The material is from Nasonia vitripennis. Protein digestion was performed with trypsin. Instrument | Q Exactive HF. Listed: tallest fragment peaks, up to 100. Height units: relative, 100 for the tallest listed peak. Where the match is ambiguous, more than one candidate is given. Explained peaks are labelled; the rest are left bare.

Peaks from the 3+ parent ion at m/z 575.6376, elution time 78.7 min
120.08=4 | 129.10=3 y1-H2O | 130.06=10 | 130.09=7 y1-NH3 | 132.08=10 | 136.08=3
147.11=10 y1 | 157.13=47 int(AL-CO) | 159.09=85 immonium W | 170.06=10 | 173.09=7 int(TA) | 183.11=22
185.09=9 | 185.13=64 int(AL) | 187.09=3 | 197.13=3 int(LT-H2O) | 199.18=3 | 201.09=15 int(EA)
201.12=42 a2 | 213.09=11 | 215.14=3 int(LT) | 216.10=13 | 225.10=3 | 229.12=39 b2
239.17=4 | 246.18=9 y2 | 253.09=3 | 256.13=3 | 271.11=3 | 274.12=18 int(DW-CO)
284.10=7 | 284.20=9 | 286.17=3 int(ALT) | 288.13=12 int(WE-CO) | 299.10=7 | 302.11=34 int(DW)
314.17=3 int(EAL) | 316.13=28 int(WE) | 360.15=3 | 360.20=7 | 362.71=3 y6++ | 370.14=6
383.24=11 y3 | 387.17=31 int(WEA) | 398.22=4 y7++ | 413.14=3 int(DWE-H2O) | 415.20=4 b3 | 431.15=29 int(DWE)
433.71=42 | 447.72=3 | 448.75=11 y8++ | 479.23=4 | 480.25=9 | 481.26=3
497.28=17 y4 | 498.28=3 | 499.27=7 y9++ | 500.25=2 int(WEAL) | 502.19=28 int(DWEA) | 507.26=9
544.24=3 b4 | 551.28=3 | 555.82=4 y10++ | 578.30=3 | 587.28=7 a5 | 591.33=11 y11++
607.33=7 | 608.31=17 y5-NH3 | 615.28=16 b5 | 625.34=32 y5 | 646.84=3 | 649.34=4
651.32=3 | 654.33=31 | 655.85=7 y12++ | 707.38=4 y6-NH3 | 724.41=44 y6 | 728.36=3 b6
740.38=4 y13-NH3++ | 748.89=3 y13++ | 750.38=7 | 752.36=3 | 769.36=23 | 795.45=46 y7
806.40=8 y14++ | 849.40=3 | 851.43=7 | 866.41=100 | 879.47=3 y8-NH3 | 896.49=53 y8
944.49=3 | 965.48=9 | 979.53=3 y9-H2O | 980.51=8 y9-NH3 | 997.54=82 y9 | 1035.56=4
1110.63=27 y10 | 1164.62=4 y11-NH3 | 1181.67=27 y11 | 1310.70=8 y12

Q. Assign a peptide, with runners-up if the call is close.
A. IDWEALTTAVQNHVK - 99%

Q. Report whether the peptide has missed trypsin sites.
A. Missed sites: 0.

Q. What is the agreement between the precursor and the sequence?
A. m/z calculated: 575.6371. Resulting error: +0.9 ppm.